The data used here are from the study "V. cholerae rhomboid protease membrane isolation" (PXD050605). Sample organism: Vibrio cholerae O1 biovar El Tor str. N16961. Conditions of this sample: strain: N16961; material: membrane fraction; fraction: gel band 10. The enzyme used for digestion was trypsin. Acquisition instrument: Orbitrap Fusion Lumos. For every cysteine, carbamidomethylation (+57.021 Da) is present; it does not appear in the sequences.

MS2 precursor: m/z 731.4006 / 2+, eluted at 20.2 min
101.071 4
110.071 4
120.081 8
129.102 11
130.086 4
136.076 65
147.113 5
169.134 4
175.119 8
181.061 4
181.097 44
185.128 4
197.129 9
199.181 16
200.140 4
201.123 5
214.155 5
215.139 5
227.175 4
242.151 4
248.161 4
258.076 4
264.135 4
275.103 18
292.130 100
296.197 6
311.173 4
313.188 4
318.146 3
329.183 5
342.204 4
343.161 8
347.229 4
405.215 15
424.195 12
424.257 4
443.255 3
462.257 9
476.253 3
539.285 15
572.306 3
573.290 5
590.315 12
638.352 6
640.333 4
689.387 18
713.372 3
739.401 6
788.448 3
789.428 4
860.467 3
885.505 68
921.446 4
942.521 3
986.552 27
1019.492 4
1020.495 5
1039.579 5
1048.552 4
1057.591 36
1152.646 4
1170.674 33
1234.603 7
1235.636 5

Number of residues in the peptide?
Length: 13 residues.

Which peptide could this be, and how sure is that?
1. YQIATPVVQDVTK [99%]

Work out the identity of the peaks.
y1 = 147.113, y2 = 248.161, y3 = 347.229, y4 = 462.257, y5 = 590.315, y6 = 689.387, y7 = 788.448, y8 = 885.505, y8++ = 443.255, y9 = 986.552, y10 = 1057.591, y11 = 1170.674, b2 = 292.130, b3 = 405.215, b4 = 476.253, y1-H2O = 129.102, y1-NH3 = 130.086, y5-H2O = 572.306, y5-NH3 = 573.290, y10-H2O = 1039.579, b2-NH3 = 275.103, a2 = 264.135, int PV-CO = 169.134, int IA = 185.128, int PV = 197.129, int VT = 201.123, int QI-CO = 214.155, int QI = 242.151, int PVV = 296.197, int QIA = 313.188, int VQD = 343.161, int PVVQ = 424.257, int PVVQD = 539.285, int PVVQDV = 638.352, Imm-Q = 101.071, Imm-Y = 136.076